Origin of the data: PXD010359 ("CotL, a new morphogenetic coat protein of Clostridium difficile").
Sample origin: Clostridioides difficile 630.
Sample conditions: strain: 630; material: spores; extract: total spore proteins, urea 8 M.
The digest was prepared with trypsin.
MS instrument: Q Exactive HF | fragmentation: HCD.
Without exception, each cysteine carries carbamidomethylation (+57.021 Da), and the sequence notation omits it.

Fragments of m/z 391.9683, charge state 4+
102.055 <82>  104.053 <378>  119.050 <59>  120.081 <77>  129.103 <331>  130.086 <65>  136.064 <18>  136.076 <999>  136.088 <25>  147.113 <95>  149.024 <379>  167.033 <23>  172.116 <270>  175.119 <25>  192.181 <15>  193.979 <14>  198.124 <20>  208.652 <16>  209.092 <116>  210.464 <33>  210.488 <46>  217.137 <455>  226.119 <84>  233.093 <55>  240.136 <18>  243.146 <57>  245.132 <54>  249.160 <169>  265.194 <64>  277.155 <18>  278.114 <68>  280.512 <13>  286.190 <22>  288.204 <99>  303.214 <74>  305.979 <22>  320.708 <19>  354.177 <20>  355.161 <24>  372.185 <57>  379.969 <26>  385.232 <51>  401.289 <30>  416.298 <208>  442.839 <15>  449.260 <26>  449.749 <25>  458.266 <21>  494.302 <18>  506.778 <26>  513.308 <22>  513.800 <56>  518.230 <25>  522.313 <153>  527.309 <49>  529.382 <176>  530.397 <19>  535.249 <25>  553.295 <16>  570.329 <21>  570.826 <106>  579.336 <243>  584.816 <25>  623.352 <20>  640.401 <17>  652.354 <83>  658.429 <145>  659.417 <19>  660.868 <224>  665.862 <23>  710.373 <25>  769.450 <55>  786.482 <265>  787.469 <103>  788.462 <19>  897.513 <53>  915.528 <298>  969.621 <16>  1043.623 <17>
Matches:
1. MLYNKEQELLRK - 0.99
Modifications: none; Formula: C69H117N19O20S; Calculated mass: 1563.8443 Da; Share of listed intensity explained: 73%; Bonds covered: 10 of 11; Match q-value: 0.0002; Protein match: Acyl-CoA dehydrogenase, short-chain specific (acdB, Q188I5); Position in protein: 1-12; Precursor neutral mass: 1563.844 Da
Ion assignments: 102.055 (immonium E), 104.053 (immonium M), 129.103 (y1-H2O), 130.086 (y1-NH3), 136.076 (immonium Y), 147.113 (y1), 208.652 (y3(2+)), 217.137 (a2), 243.146 (int(NK)), 245.132 (b2), 249.160 (int(LY-CO)), 265.194 (y4(2+)), 277.155 (int(LY)), 278.114 (int(YN)), 286.190 (y2-NH3), 303.214 (y2), 320.708 (y5-H2O(2+)), 354.177 (int(NKE-H2O)), 372.185 (int(NKE)), 385.232 (y6-NH3(2+)), 416.298 (y3), 449.260 (y7-H2O(2+)), 449.749 (y7-NH3(2+)), 458.266 (y7(2+)), 513.308 (y8-H2O(2+)), 513.800 (y8-NH3(2+)), 522.313 (y8(2+)), 529.382 (y4), 535.249 (int(YNKE)), 570.329 (y9-H2O(2+)), 570.826 (y9-NH3(2+)), 579.336 (y9(2+)), 652.354 (y10-NH3(2+)), 658.429 (y5), 660.868 (y10(2+)), 769.450 (y6-NH3), 786.482 (y6), 897.513 (y7-H2O), 915.528 (y7), 1043.623 (y8)